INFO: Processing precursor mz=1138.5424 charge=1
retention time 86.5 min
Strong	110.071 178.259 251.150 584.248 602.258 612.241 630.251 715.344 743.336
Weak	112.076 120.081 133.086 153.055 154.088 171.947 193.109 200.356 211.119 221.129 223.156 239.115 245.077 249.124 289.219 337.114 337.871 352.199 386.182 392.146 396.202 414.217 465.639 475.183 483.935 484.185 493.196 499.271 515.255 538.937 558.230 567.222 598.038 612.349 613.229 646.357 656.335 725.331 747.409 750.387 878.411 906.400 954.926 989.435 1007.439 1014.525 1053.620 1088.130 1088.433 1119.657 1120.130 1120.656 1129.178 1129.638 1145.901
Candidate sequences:
- DEFTHLYTL	high
Modifications: none | Formula: C53H75N11O17 | Monoisotopic mass: 1137.5342 Da | Error: +0.8 ppm | Share of listed intensity explained: 73% | Cleavages seen: 7 of 8 | Protein's organism: Homo sapiens | Precursor neutral mass: 1137.535 Da | Stretches of unproven order: D1-E2
Labelled peaks:
110.071  immonium H
120.081  immonium F
211.119  TH-CO internal
221.129  FT-CO internal
223.156  HL-CO internal
239.115  TH internal
245.077  b2
249.124  FT internal
251.150  HL internal
352.199  THL internal
386.182  FTH internal
392.146  b3
414.217  HLY internal
475.183  b4-H2O
493.196  b4
499.271  FTHL internal
602.258  a5
612.241  b5-H2O
630.251  b5
646.357  y5
715.344  a6
725.331  b6-H2O
743.336  b6
747.409  y6
878.411  a7
906.400  b7
989.435  b8-H2O
1007.439  b8

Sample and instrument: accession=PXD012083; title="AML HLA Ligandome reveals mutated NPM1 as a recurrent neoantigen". The biological source of the sample is Homo sapiens. Experimental condition: clinical group: acute myeloid leukemia; extract: HLA-bound peptides (immunoprecipitation). Was there a digestion step? No, the peptides were measured without protease treatment. Acquired with HCD fragmentation.